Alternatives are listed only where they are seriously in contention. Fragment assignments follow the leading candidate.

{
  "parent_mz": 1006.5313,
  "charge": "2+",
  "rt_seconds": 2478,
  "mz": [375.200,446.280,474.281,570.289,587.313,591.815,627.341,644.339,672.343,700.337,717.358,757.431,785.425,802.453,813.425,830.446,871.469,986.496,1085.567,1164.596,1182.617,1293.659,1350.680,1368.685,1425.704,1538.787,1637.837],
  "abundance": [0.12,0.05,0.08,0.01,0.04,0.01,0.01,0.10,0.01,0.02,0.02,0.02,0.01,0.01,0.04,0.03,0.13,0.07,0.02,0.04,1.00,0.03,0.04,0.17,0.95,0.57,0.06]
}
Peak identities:
587.313	y5
644.339	y6
757.431	y7
871.469	y8
986.496	y9
1085.567	y10
1182.617	y11
591.815	y11++
1368.685	y12
1425.704	y13
1538.787	y14
375.200	b3
830.446	b7
570.289	y5-NH3
1164.596	y11-H2O
1350.680	y12-H2O
813.425	b7-NH3
802.453	a7
Suggested sequence: IFNVLGE[Carbamidomethyl]PVDNLGPVDTR
Assignment confidence: 0.90
Other possibilities: none found
PTMs: carbamidomethylation on E7
Molecular formula: C89H142N24O29
Calculated monoisotopic mass: 2011.0375 Da
Backbone bonds with an ion: 11 of 17
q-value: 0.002
Species: Arabidopsis thaliana
Neutral mass: 2011.048 Da

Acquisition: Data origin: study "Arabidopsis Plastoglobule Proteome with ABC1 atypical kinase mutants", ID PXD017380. organism=Arabidopsis thaliana. Sample details: strain: Col-0; time: 2.5 weeks growth; medium: soil, 16 hour photoperiod. Enzyme used for proteolysis: trypsin. The mass spectrometer used for acquisition was Q Exactive.